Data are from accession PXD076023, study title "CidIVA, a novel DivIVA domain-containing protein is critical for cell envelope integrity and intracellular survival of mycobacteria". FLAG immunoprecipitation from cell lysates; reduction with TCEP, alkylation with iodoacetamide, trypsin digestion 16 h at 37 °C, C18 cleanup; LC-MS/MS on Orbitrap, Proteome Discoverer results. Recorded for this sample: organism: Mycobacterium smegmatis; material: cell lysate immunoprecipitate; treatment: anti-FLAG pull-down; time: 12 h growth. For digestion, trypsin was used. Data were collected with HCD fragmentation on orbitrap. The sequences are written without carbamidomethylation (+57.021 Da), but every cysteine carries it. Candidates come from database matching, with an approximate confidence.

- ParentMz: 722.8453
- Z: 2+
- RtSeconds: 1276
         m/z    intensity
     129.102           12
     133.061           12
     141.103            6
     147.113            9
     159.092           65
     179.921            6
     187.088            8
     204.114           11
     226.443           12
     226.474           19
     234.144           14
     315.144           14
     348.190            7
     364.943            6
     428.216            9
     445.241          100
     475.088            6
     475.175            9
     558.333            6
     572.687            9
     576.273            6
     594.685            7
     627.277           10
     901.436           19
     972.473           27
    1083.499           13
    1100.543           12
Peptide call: SAWQADNNIPNSK - confident
Formula: C61H93N19O22
Share of listed intensity explained: 71%
Bonds covered: 8 of 12
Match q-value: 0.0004
Measured neutral mass: 1443.676 Da
Order not fixed by the main ion series: S1-W3, D6-N8
Peak annotations:
  129.102 y1-H2O
  147.113 y1
  159.092 Imm-W
  234.144 y2
  315.144 internal WQ
  348.190 y3
  428.216 y4-NH3
  445.241 y4
  558.333 y5
  901.436 y8
  972.473 y9
  1083.499 y10-NH3
  1100.543 y10